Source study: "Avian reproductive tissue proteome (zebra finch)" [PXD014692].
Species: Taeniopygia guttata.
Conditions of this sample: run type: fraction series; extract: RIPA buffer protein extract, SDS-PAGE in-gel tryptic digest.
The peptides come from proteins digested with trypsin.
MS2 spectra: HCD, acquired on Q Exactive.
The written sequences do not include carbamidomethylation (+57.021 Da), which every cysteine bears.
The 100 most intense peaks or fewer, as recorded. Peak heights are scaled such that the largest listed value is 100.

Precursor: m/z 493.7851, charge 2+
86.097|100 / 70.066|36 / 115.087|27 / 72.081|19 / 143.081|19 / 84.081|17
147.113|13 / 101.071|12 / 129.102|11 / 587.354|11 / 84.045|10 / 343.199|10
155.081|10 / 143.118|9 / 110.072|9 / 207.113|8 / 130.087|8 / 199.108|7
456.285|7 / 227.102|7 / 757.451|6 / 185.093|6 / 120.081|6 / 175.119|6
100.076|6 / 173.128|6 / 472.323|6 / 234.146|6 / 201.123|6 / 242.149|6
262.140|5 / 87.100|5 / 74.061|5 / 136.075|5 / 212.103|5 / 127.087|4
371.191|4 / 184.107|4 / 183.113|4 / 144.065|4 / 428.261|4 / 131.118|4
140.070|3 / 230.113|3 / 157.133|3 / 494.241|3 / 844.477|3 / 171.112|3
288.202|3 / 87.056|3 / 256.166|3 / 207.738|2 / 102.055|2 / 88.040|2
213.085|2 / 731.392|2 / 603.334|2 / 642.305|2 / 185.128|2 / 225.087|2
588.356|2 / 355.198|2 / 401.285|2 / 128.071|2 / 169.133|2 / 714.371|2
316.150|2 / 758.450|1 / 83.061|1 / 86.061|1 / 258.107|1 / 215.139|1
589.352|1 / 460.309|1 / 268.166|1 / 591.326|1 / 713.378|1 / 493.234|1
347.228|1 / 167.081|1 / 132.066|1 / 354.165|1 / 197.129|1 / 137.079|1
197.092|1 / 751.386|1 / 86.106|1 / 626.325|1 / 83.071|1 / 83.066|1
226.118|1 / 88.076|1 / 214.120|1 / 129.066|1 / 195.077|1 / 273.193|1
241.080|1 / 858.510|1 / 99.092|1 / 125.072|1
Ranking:
1) QTGIDALLR: 0.99
PTMs: none
Formula: C42H75N13O14
Calculated mass: 985.5556 Da
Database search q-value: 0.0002
Organism: Taeniopygia guttata
Peak annotations:
- 175.12: y1+
- 288.20: y2+
- 401.29: y3+
- 472.32: y4+
- 587.35: y5+
- 757.45: y7+
- 858.51: y8+
- 230.11: b2+
- 212.10: b2-H2O+
- 213.09: b2-NH3+
- 101.07: a1+
- 74.06: imm. T
- 84.05: imm. Q-NH3
- 86.10: imm. L/I
- 88.04: imm. D
- 87.10: imm. L/I isotope
- 588.36: y5+ isotope
- 758.45: y7+ isotope